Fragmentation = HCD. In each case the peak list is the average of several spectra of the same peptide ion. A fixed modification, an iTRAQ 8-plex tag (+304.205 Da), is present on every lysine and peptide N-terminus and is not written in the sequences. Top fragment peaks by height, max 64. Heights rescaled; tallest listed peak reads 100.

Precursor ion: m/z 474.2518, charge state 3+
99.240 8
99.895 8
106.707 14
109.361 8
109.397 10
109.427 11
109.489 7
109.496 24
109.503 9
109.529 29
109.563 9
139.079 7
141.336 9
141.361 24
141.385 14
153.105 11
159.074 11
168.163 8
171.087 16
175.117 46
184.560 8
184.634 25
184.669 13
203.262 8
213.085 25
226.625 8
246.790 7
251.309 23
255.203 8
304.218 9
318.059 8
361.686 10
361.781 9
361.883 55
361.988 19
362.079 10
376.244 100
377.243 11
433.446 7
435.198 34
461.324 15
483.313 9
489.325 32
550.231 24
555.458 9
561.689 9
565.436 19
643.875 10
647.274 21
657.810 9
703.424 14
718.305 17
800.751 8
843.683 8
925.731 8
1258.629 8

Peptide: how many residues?
Number of residues: 10.

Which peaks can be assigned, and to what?
y1 = 175.117, y3 = 435.198, y4 = 550.231, y5 = 647.274, y6 = 718.305, b1 = 376.244, b2 = 489.325, b4 = 703.424, a2 = 461.324, b1 M+1 = 377.243

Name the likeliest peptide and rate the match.
ALVDAPDMER
Match confidence: 99%

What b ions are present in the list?
b1, b2 and b4.

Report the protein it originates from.
Large ribosomal subunit protein eL14z (RPL14A, Q9SIM4), residues 36 to 45 (not unique: other genes encoding it, 1).